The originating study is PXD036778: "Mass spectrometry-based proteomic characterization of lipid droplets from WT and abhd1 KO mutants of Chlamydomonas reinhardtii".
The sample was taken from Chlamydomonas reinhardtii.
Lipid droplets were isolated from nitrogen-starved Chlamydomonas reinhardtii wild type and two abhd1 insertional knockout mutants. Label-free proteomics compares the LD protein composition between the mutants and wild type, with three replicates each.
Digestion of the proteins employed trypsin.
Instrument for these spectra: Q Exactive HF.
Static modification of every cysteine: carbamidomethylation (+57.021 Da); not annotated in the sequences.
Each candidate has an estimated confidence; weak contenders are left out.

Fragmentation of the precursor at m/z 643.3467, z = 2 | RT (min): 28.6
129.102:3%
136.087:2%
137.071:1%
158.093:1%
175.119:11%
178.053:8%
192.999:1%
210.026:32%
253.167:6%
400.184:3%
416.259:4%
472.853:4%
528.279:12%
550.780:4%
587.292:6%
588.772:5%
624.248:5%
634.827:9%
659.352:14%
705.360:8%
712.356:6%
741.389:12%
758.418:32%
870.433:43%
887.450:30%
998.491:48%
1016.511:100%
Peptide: LREEVNEQIR - 99%
Monoisotopic mass: 1284.6786 Da | Precursor mass error: +0.2 ppm | Share of listed intensity explained: 78% | Bond coverage: 8 of 9 | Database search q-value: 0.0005 | Stretches of unproven order: L1-R2
Explained peaks: 158.093 y1-NH3, 175.119 y1, 253.167 b2-NH3, 416.259 y3, 528.279 b4, 634.827 precursor-NH3(2+), 659.352 y5, 741.389 b6, 758.418 y6, 870.433 b7, 887.450 y7, 998.491 b8, 1016.511 y8